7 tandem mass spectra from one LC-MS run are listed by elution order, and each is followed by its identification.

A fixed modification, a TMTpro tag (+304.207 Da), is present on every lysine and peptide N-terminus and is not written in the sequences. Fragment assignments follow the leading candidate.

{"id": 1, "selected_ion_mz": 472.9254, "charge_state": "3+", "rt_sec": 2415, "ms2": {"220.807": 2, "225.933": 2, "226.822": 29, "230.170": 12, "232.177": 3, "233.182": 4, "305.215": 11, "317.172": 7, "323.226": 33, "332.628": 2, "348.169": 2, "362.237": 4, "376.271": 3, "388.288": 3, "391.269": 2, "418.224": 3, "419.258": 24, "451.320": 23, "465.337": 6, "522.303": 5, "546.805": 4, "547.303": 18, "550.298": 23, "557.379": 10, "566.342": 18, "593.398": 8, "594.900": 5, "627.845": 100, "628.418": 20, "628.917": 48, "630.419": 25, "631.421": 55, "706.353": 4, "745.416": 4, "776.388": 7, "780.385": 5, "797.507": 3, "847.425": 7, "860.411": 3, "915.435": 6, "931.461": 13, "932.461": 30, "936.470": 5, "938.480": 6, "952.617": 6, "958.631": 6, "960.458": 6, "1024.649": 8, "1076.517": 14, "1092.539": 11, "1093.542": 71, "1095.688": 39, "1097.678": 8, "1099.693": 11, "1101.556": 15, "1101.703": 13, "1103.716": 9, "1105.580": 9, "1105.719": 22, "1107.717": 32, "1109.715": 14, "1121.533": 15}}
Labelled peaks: 451.320 [y1]; 566.342 [y2]; 362.237 [b1]; 419.258 [b2]; 550.298 [b3]; 780.385 [b5]; 522.303 [a3]; 305.215 [tag ion]
Likeliest peptide: GGMTEADK [90%]
Error: -2.2 ppm | From protein: 3-hydroxybutyryl-CoA dehydrogenase (Bd1850, Q6MM00) | Position in protein: 57-64

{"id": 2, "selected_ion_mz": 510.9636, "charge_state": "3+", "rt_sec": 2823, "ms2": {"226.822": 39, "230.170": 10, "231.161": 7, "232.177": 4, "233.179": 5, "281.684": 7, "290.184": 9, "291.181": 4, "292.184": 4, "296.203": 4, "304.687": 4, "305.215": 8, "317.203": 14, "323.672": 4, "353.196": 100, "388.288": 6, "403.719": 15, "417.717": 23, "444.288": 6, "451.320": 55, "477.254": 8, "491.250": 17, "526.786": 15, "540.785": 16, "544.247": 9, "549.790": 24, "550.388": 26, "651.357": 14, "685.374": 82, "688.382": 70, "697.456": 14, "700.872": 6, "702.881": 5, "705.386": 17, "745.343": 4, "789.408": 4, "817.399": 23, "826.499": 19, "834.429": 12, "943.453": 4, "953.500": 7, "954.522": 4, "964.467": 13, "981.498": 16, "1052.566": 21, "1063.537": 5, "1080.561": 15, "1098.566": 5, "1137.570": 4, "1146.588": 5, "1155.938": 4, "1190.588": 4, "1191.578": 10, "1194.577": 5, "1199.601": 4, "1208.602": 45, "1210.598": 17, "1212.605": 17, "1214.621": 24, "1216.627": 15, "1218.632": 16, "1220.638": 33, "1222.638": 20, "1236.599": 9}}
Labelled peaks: 451.320 [y1]; 550.388 [y2]; 697.456 [y3]; 826.499 [y4]; 231.161 [b1++]; 705.386 [b3]; 353.196 [b3++]; 834.429 [b4]; 417.717 [b4++]; 981.498 [b5]; 491.250 [b5++]; 1080.561 [b6]; 540.785 [b6++]; 1052.566 [y6-H2O]; 526.786 [y6-H2O++]; 817.399 [b4-NH3]; 964.467 [b5-NH3]; 1063.537 [b6-NH3]; 953.500 [a5]; 305.215 [tag ion]
Likeliest peptide: REDEFVK [99%]
Error: -0.6 ppm | From protein: Stress response protein (yhbH, Q6MR69) | Position in protein: 35-41

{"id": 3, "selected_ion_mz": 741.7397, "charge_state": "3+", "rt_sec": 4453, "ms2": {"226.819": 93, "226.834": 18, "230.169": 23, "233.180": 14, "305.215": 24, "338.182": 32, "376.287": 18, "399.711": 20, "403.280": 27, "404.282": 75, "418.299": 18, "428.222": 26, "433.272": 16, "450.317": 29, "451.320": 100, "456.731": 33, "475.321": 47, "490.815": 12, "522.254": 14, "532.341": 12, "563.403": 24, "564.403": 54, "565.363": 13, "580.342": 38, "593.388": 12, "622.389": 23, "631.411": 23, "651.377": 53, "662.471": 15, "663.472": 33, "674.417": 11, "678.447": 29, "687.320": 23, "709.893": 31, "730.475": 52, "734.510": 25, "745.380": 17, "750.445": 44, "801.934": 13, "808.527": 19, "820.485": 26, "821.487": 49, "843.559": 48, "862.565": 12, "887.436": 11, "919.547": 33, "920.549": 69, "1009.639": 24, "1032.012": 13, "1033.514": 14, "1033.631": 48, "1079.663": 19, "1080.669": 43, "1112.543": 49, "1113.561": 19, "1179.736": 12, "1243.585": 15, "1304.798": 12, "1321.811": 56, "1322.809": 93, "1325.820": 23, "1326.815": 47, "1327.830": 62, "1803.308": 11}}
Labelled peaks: 338.182 [y2]; 687.320 [y5]; 887.436 [y7]; 1112.543 [y9]; 1243.585 [y10]; 418.299 [b1]; 532.341 [b2]; 631.411 [b3]; 730.475 [b4]; 843.559 [b5]; 490.815 [b6++]; 305.215 [tag ion]
Likeliest peptide: LNVVLHMPQSIPHDYR [90%]
Error: +0.8 ppm | From protein: Putative stress-induced protein OsmC (Bd0298, Q6MR03) | Position in protein: 90-105
Looks chimeric with: VAFQAVIK, charge 2, m/z 742.48; its peaks: 451.320 [y1]; 475.321 [b2]; 564.403 [y2]; 622.389 [b3]; 663.472 [y3]; 734.510 [y4]; 750.445 [b4]; 821.487 [b5]; 862.565 [y5]; 920.549 [b6]; 1009.639 [y6]; 1033.631 [b7]; 1080.669 [y7]

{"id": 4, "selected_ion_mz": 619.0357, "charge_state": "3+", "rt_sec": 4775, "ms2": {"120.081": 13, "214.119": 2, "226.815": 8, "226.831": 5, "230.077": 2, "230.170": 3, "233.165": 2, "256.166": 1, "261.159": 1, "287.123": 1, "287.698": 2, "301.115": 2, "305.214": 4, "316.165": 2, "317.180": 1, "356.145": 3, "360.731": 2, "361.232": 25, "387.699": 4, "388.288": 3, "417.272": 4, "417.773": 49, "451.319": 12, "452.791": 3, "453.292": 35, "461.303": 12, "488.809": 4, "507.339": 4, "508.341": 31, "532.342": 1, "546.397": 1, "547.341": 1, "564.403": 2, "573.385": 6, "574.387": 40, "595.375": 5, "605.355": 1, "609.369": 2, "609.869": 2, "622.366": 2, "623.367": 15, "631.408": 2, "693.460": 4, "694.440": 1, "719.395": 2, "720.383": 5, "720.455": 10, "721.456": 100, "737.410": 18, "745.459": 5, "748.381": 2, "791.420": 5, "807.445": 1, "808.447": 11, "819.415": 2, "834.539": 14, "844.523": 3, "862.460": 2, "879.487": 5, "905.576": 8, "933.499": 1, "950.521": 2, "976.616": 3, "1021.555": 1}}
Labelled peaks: 451.319 [y1]; 508.341 [y2]; 623.367 [y3]; 737.410 [y4]; 808.447 [y5]; 879.487 [y6]; 950.521 [y7]; 1021.555 [y8]; 461.303 [b2]; 574.387 [b3]; 721.456 [b4]; 834.539 [b5]; 905.576 [b6]; 976.616 [b7]; 605.355 [y3-H2O]; 719.395 [y4-H2O]; 720.383 [y4-NH3]; 791.420 [y5-NH3]; 862.460 [y6-NH3]; 933.499 [y7-NH3]; 546.397 [a3]; 693.460 [a4]; 214.119 [internal-AAA]; 230.077 [internal-ND]; 233.165 [internal-IF-CO]; 256.166 [internal-IAA]; 261.159 [internal-IF]; 301.115 [internal-AND]; 120.081 [imm F]; 305.214 [tag ion]
Likeliest peptide: GVIFIAAAANDGK [99%]
Error: -0.4 ppm | From protein: Protease (Bd2692, Q6MJS6) | Position in protein: 256-268

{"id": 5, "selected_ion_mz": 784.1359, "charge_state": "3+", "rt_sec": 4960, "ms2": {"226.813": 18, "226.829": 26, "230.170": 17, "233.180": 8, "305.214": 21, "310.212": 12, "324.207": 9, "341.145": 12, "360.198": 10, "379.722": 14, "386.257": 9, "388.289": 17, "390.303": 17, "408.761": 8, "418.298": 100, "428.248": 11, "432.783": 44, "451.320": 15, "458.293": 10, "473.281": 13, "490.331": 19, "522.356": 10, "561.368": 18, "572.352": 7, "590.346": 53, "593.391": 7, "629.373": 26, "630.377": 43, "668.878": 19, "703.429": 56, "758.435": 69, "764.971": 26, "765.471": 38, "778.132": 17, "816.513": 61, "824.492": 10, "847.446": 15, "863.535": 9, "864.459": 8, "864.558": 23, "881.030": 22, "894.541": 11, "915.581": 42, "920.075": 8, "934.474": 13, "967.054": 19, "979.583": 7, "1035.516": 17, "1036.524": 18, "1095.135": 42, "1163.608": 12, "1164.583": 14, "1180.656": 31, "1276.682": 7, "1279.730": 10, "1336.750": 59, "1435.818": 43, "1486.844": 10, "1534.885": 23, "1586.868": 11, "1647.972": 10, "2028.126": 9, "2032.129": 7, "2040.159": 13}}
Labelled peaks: 864.558 [y5]; 432.783 [y5++]; 979.583 [y6]; 1180.656 [y8]; 1279.730 [y9]; 1336.750 [y10]; 668.878 [y10++]; 1435.818 [y11]; 1534.885 [y12]; 1647.972 [y13]; 824.492 [y13++]; 881.030 [y14++]; 967.054 [y16++]; 418.298 [b1]; 590.346 [b3]; 703.429 [b4]; 816.513 [b5]; 915.581 [b6]; 1486.844 [b12]; 390.303 [a1]; 778.132 [prec-H2O+++]; 305.214 [tag ion]
Likeliest peptide: LGDLLVVGVNSDASVKR [99%]
Error: -0.8 ppm | From protein: D-glycero-beta-D-manno-heptose 1-phosphate adenylyltransferase (B9G79_03045, A0A1Z3N568) | Position in protein: 48-64

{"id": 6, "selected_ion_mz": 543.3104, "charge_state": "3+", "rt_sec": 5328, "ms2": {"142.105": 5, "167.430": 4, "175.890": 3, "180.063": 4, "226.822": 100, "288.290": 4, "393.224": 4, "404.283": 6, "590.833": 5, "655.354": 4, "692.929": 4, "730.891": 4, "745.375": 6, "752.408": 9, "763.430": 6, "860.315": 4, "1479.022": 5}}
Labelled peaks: 393.224 [y3]; 655.354 [y5]; 752.408 [y6]; 404.283 [b1]; 763.430 [b4]
Likeliest peptide: VFPDIPVYFAR [99%]
Error: -0.1 ppm | From protein: Predicted metal-dependent hydrolase (Bd3303, Q6MI67) | Position in protein: 76-86

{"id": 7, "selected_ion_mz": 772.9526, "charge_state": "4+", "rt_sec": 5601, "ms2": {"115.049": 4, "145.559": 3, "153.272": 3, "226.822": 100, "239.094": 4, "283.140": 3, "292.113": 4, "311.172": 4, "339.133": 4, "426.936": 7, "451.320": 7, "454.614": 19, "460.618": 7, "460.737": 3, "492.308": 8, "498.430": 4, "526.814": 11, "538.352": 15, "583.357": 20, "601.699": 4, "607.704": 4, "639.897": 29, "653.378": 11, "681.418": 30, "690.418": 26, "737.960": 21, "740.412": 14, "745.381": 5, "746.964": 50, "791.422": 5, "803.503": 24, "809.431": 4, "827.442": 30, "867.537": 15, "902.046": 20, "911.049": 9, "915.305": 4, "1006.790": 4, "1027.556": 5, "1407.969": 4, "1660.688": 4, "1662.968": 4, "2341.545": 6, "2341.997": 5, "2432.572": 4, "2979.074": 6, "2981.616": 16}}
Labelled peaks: 451.320 [y1]; 538.352 [y2]; 653.378 [y3]; 740.412 [y4]; 827.442 [y5]; 1027.556 [y7]; 526.814 [b4++]; 583.357 [b5++]; 639.897 [b6++]; 690.418 [b7++]; 746.964 [b8++]; 803.503 [b9++]; 867.537 [b10++]; 911.049 [b11++]; 809.431 [y5-H2O]; 681.418 [b7-H2O++]; 737.960 [b8-H2O++]; 902.046 [b11-H2O++]
Likeliest peptide: GEKEIITLIQSIQSISSDSK [99%]
Error: -1.2 ppm | From protein: Mcp protein (mcp, Q6MPC5) | Position in protein: 298-317

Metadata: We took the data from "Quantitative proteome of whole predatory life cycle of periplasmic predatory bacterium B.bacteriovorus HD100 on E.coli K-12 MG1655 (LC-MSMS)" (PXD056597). Organism of origin: Bdellovibrio bacteriovorus HD100. Conditions of this sample: strain: HD100 and K-12 MG1655; material: cell pellet; genotype: wild type; medium: Ca/HEPES buffer. Protease used: trypsin. Tandem mass spectra were obtained on Orbitrap Fusion Lumos.